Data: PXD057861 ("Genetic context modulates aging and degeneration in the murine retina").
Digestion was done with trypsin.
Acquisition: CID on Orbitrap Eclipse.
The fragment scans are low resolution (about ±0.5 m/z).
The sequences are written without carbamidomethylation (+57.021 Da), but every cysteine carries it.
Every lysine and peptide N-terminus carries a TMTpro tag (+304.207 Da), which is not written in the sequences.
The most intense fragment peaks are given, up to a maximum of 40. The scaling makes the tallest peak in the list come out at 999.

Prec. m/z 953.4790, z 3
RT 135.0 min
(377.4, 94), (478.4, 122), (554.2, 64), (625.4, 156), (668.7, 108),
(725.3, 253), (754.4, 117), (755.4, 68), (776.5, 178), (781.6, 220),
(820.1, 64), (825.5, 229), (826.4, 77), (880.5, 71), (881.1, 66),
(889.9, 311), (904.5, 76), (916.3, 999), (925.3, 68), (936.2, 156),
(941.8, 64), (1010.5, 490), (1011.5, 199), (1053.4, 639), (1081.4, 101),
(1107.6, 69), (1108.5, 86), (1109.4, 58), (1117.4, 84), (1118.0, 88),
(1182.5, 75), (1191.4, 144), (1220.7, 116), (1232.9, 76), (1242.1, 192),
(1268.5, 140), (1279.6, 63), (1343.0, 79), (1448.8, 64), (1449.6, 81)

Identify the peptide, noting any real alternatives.
IDNEPAYLDILDTAGQAEFTAMR, probability 0.99

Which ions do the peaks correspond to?
377.4 = y3, 478.4 = y4, 625.4 = y5, 668.7 = b9²⁺, 754.4 = y6, 755.4 = y6 M+1, 776.5 = b4, 781.6 = b11²⁺, 820.1 = y15²⁺, 825.5 = y7, 826.4 = y7 M+1, 880.5 = b13-H2O²⁺, 889.9 = b13²⁺, 916.3 = b14-H2O²⁺, 925.3 = b14²⁺, 1010.5 = y9, 1011.5 = y9 M+1, 1053.4 = b17²⁺, 1081.4 = y10, 1107.6 = b7, 1118.0 = b18²⁺, 1191.4 = b19²⁺, 1220.7 = b8, 1232.9 = b20-H2O²⁺, 1242.1 = b20²⁺, 1268.5 = b21-H2O²⁺, 1279.6 = y12-H2O, 1343.0 = b22²⁺, 1448.8 = b10

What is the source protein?
GTP-binding protein Rit2 (Rit2, P70425), residues 63 to 85.

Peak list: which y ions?
y3, y4, y5, y6, y7, y9, y10 and y15.

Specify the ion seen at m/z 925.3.
The m/z 925.3 peak is b14²⁺, meaning the first 14 residues (IDNEPAYLDILDTA), charge 2+.